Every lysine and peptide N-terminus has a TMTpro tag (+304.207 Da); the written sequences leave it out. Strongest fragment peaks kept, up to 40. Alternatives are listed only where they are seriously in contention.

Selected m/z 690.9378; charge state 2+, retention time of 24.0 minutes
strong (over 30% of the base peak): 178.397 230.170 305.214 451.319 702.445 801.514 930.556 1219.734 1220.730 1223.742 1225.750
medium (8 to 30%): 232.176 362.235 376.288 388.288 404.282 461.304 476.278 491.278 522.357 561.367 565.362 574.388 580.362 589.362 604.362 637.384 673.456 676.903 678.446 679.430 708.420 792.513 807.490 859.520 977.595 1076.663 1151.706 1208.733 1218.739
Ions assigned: 305.214 is intact tag, 376.288 is a1, 404.282 is b1, 451.319 is y1, 461.304 is b2, 522.357 is y2, 574.388 is b3, 637.384 is y3, 673.456 is b4, 708.420 is y4, 807.490 is y5, 859.520 is b6, 930.556 is b7, 977.595 is y7
Candidate: VGLVADAK
Reliability: 99%
Not ruled out: none in contention
Chemical formula: C50[13C]14H111N11[15N]4O17; Calculated mass: 1379.8633 Da; Mass error: -1.7 ppm; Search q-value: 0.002; From protein: Alanine/arginine aminopeptidase (AAP1, P37898); Species: Saccharomyces cerevisiae; Observed mass: 1379.861 Da; Residues the ladder does not order: none

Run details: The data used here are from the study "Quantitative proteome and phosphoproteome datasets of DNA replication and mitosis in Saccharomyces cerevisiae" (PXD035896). Source organism: Saccharomyces cerevisiae. Sample details: strain: W303; material: cells; genotype: wild type; medium: YEPD (yeast extract, peptone, glucose); method: TMT isobaric labelling. The sample was digested using trypsin. MS2 fragmentation method: HCD.